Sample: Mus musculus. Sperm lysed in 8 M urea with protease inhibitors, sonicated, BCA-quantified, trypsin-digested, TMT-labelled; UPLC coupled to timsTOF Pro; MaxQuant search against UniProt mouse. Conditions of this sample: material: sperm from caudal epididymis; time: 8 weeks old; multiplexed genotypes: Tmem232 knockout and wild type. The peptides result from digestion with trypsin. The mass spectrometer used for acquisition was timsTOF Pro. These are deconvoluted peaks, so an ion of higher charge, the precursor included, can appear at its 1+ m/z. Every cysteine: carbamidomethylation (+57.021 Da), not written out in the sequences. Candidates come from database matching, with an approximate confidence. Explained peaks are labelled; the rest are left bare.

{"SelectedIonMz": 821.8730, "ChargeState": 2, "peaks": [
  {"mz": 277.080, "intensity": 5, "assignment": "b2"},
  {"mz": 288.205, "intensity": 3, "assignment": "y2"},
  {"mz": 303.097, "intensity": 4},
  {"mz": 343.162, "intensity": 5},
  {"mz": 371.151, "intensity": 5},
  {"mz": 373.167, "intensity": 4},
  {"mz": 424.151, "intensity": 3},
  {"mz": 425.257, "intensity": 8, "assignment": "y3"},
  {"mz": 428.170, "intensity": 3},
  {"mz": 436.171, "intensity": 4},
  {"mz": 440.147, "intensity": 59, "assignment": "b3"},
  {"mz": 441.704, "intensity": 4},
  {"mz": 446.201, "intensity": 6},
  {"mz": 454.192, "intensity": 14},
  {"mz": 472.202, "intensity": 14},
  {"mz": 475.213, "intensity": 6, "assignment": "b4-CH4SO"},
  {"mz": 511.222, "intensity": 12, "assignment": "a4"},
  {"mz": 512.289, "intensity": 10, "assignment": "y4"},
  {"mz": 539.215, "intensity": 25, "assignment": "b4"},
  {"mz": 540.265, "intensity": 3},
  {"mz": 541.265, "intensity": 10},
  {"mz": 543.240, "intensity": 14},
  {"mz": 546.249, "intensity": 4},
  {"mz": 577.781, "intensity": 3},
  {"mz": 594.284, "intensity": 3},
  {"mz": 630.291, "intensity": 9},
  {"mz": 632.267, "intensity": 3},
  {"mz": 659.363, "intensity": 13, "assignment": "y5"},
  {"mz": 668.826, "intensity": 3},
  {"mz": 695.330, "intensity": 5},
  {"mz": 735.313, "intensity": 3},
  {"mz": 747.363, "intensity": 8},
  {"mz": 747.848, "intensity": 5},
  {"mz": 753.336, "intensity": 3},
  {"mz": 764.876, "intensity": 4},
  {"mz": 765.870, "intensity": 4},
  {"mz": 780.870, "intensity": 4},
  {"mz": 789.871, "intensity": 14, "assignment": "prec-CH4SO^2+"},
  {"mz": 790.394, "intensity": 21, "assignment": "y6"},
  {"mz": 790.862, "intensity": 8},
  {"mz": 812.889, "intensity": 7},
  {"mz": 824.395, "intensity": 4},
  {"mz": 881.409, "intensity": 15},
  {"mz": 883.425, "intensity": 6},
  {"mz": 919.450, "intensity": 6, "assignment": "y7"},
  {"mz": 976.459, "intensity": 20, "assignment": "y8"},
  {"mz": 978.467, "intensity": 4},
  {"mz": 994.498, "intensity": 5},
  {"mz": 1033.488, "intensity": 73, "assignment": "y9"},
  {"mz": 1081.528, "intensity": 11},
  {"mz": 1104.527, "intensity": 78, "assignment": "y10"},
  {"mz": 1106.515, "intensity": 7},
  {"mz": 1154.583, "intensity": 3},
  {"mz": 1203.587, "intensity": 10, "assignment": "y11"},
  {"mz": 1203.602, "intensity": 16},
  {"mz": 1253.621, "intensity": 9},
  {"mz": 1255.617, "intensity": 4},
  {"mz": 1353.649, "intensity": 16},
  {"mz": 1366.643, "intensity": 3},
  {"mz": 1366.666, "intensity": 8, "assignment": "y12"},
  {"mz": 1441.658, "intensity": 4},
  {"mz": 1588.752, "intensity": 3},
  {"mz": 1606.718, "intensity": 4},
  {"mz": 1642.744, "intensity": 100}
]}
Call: M[+15.9949]EYVAGGEMFSHLR (prob. 0.99)
PTMs: oxidation on M1 | Monoisotopic mass: 1641.7279 Da | Mass error: +2.1 ppm | Intensity explained: 49% | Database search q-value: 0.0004 | Taxon: Mus musculus | Peptide ends: one end was not made by the enzyme